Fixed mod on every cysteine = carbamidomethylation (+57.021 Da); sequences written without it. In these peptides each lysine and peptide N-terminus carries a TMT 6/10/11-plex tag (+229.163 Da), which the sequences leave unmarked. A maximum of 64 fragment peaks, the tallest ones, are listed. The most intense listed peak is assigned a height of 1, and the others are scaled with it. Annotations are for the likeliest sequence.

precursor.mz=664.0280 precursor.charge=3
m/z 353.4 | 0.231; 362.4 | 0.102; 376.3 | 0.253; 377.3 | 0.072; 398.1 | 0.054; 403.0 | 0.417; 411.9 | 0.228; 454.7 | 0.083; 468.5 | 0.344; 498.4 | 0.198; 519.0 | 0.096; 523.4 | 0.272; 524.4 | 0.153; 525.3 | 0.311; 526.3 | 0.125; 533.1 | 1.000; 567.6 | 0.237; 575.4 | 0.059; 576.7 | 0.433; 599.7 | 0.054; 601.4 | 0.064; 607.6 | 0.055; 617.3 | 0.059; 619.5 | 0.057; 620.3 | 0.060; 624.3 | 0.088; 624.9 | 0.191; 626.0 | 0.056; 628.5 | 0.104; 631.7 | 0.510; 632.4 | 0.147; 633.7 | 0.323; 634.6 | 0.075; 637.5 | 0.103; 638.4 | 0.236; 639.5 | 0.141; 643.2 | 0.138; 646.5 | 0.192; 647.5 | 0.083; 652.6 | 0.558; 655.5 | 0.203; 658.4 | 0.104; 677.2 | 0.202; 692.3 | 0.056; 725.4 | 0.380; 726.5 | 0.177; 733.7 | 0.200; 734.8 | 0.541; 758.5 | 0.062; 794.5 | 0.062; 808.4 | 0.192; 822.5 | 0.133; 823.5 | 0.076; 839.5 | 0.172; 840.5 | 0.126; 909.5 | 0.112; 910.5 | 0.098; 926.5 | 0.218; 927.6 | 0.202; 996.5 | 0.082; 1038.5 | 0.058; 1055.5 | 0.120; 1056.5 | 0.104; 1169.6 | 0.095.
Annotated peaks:
- b5^2, 362.4
- y1, 376.3
- y1 M+1, 377.3
- b6^2, 411.9
- b7^2, 468.5
- y2, 523.4
- b3, 525.3
- b3 M+1, 526.3
- b8^2, 533.1
- b9^2, 576.7
- b10^2, 633.7
- y3, 638.4
- precursor-H2O^3, 658.4
- b11^2, 677.2
- y4, 725.4
- y4 M+1, 726.5
- b12^2, 734.8
- a6, 794.5
- b13^2, 808.4
- b6, 822.5
- b6 M+1, 823.5
- y5, 839.5
- y6-NH3, 909.5
- y6, 926.5
- y7-NH3, 1038.5
- y7, 1055.5
Call: TGHPTVLESNSDFK
Conf.: 0.99
Alternatives: n/a
Calculated mass: 1989.0573 Da; Error: +2.4 ppm; Intensity explained: 53%; Protein: Centriolar coiled-coil protein of 110 kDa (CCP110, O43303); Position in protein: 329-342

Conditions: Biological source: Homo sapiens. Sample details: run type: fraction series; strain: Jurkat; material: cells; health: T-cell acute lymphoblastic leukemia cell line; time: 4 hours; tmt channels: vehicle (DMSO) x3, ALV1 1 µM, ALV2 1 µM; fraction: 9. Cleavage enzyme: trypsin. The instrument was Orbitrap Fusion Lumos, and the fragmentation method was CID. Fragment tolerance: 0.5 m/z.